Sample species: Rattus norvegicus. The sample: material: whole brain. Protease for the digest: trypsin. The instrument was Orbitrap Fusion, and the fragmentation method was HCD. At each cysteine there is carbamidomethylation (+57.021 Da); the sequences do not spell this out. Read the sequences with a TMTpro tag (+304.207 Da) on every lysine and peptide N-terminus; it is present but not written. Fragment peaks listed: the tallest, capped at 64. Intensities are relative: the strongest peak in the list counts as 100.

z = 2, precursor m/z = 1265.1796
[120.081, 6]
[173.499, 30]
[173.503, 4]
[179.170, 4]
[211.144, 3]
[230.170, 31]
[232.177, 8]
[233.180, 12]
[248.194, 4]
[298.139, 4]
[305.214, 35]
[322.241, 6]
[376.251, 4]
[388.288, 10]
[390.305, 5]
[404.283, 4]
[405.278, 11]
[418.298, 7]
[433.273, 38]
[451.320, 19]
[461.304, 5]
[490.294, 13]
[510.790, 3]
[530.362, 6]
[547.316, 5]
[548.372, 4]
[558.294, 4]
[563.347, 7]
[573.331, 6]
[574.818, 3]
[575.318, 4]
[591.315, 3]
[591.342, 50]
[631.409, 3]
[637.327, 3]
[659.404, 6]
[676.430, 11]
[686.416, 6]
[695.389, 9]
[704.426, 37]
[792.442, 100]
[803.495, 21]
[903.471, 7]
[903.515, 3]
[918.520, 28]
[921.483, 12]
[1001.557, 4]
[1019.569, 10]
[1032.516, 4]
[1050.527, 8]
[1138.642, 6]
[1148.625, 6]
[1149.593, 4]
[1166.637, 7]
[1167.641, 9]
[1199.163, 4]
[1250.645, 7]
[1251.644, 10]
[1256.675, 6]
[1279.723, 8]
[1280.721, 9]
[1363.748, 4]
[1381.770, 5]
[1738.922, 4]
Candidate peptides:
1. QGTIVDTFLTVEEPKED | 0.99
Intensity explained: 70% | Precursor neutral mass: 2528.345 Da
Assignments:
[120.081, 6] = imm F
[173.499, 30] = unassigned
[173.503, 4] = unassigned
[179.170, 4] = unassigned
[211.144, 3] = unassigned
[230.170, 31] = unassigned
[232.177, 8] = unassigned
[233.180, 12] = unassigned
[248.194, 4] = unassigned
[298.139, 4] = unassigned
[305.214, 35] = tag ion
[322.241, 6] = unassigned
[376.251, 4] = unassigned
[388.288, 10] = unassigned
[390.305, 5] = unassigned
[404.283, 4] = unassigned
[405.278, 11] = a1
[418.298, 7] = unassigned
[433.273, 38] = b1
[451.320, 19] = unassigned
[461.304, 5] = unassigned
[490.294, 13] = b2
[510.790, 3] = unassigned
[530.362, 6] = internal PK
[547.316, 5] = unassigned
[548.372, 4] = unassigned
[558.294, 4] = unassigned
[563.347, 7] = a3
[573.331, 6] = b3-H2O
[574.818, 3] = unassigned
[575.318, 4] = unassigned
[591.315, 3] = unassigned
[591.342, 50] = b3
[631.409, 3] = unassigned
[637.327, 3] = unassigned
[659.404, 6] = internal EPK
[676.430, 11] = a4
[686.416, 6] = b4-H2O
[695.389, 9] = y3
[704.426, 37] = b4
[792.442, 100] = y4
[803.495, 21] = b5
[903.471, 7] = y5-H2O
[903.515, 3] = unassigned
[918.520, 28] = b6
[921.483, 12] = y5
[1001.557, 4] = b7-H2O
[1019.569, 10] = b7
[1032.516, 4] = y6-H2O
[1050.527, 8] = y6
[1138.642, 6] = a8
[1148.625, 6] = b8-H2O
[1149.593, 4] = y7
[1166.637, 7] = b8
[1167.641, 9] = b8 isotope
[1199.163, 4] = unassigned
[1250.645, 7] = y8
[1251.644, 10] = y8 isotope
[1256.675, 6] = p-NH3++
[1279.723, 8] = b9
[1280.721, 9] = b9 isotope
[1363.748, 4] = unassigned
[1381.770, 5] = unassigned
[1738.922, 4] = unassigned